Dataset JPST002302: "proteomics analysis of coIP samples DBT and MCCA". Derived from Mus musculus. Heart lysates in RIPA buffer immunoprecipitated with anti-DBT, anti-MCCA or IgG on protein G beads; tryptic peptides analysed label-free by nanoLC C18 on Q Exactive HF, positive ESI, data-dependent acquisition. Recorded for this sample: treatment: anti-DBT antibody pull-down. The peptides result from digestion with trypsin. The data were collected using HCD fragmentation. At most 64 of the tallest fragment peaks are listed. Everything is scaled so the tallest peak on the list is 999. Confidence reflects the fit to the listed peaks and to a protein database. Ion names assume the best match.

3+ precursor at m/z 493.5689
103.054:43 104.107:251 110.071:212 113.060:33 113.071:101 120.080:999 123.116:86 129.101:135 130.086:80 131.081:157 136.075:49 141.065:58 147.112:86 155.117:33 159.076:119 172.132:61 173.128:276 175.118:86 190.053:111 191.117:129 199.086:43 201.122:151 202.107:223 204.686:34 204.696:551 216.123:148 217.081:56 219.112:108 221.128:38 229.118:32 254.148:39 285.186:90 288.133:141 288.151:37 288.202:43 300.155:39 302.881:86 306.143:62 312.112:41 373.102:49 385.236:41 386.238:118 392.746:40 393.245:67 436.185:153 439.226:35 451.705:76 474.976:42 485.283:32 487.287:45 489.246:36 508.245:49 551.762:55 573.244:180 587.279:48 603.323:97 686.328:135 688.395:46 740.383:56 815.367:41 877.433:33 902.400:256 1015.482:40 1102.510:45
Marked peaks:
120.08 F immonium
173.13 internal SL-CO
902.40 y(7)
110.07 H immonium
573.24 y(4)
131.08 a(2)
436.19 y(3)
201.12 internal SL
288.13 b(3)-H2O
129.10 y(1)-H2O
686.33 y(5)
191.12 internal FA-CO
159.08 b(2)
219.11 internal FA
147.11 y(1)
130.09 y(1)-NH3
451.71 y(7)^2
306.14 b(3)
141.07 b(2)-H2O
217.08 internal SE
551.76 y(9)^2
508.25 y(8)^2
587.28 y(10)^2
1102.51 y(9)
815.37 y(6)
312.11 internal HC(+71.04)
1015.48 y(8)
Peptide call: GTFASLSELHC(+71.04)DK (75%)
Neutral mass: 1477.685 Da